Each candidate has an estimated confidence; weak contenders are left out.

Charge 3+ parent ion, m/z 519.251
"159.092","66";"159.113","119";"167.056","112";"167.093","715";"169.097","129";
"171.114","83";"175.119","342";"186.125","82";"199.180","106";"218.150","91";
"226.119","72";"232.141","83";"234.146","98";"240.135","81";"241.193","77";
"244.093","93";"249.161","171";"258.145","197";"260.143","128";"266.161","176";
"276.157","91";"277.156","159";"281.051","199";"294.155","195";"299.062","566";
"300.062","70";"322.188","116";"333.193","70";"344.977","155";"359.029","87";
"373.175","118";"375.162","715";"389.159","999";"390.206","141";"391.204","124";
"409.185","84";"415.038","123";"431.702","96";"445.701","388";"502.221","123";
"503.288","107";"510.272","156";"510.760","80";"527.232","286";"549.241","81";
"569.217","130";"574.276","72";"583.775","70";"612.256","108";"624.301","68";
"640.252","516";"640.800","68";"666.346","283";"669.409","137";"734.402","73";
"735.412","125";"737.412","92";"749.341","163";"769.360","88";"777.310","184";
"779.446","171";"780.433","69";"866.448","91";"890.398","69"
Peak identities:
  276.157 y(2) +EK
  503.288 y(4) +LN
  666.346 y(5) +Y
  574.276 y(9)^2
  294.155 b(2) +H[+57.0215]V
  409.185 b(3) +D
  569.217 b(4) +C[+57.0215]
  640.252 b(5) +A
  777.310 b(6) +H
  389.159 b(6)^2
  890.398 b(7) +I
  445.701 b(7)^2
  527.232 b(8)^2 +Y
  583.775 b(9)^2 +L
  640.800 b(10)^2 +N
  258.145 y(2)-H2O
  373.175 y(3)-NH3
  167.093 a(1)
  266.161 a(2)
  612.256 a(5)
  244.093 int NE
  249.161 int IY-CO
  277.156 int IY
  322.188 int AHI
Rank 1: H[+57.0215]VDC[+57.0215]AHIYLNEK
Certainty: 65%
Runners-up: [+57.0215]-HVDC[+57.0215]AHIYLNEK (10%)
Neutral mass: 1554.731 Da

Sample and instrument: The specimen is from Bombyx mori. Conditions of this sample: material: whole animal; time: egg, freshly laid (white); stage: egg. Enzymatic digestion was performed using trypsin. Fragmentation: HCD; instrument: Orbitrap Exploris 480.